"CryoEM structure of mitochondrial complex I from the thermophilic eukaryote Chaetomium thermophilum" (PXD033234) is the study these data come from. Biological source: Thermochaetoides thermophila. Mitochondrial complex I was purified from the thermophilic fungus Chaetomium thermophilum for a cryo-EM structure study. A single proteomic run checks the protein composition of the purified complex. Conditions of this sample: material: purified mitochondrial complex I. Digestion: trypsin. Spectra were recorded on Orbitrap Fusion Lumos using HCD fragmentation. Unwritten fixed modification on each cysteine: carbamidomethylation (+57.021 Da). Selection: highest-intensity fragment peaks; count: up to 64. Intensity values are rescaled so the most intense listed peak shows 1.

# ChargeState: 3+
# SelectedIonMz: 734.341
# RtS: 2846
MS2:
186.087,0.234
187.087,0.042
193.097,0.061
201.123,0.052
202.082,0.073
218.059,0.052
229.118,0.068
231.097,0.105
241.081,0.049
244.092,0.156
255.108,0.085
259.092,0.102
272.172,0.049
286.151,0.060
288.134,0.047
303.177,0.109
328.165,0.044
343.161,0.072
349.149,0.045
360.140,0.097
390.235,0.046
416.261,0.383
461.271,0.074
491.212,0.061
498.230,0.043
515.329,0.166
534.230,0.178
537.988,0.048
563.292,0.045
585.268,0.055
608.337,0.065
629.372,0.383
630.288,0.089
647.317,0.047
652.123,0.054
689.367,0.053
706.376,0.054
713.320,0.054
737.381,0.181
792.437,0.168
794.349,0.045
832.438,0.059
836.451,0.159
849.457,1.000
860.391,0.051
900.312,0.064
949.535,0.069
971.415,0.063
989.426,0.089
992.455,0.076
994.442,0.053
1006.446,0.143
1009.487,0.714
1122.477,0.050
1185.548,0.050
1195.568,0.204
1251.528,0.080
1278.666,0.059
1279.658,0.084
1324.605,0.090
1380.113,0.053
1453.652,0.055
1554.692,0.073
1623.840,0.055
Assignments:
m/z 849.457: y7
m/z 1009.487: y8
m/z 629.372: y5
m/z 416.261: y3
m/z 186.087: b2
m/z 1195.568: y9
m/z 534.230: b5
m/z 792.437: y6
m/z 515.329: y4
m/z 1006.446: b9
m/z 303.177: y2
m/z 231.097: internal-TE
m/z 259.092: internal-EE
m/z 360.140: internal-TEE
m/z 1324.605: y10
m/z 630.288: b6-NH3
m/z 989.426: b9-NH3
m/z 255.108: b3-H2O
m/z 992.455: y8-NH3
m/z 1554.692: y12
m/z 202.082: internal-SN
m/z 286.151: y2-NH3
m/z 832.438: y7-NH3
m/z 1453.652: y11
m/z 218.059: internal-CG
m/z 241.081: internal-EE-H2O
m/z 647.317: b6
m/z 349.149: internal-SNF
First choice: NASNFLTEEWCGYNVLQR - 99%
Mods: only the fixed ones
Elemental formula: C96H141N27O31S
Theoretical neutral mass: 2200.0008 Da
Intensity explained: 68%
Backbone bonds with an ion: 13 of 17
Measured neutral mass: 2200.001 Da
Order not fixed by the main ion series: N1-A2, S3-F5, Q17-R18
Probably co-isolated: VYGM(ox)NNVQAEELVEFASGVK [z=3] - y4 390.235, y5 461.271, y6 608.337, y7 737.381, b7 794.349, y8 836.451, y9 949.535, b11 1251.528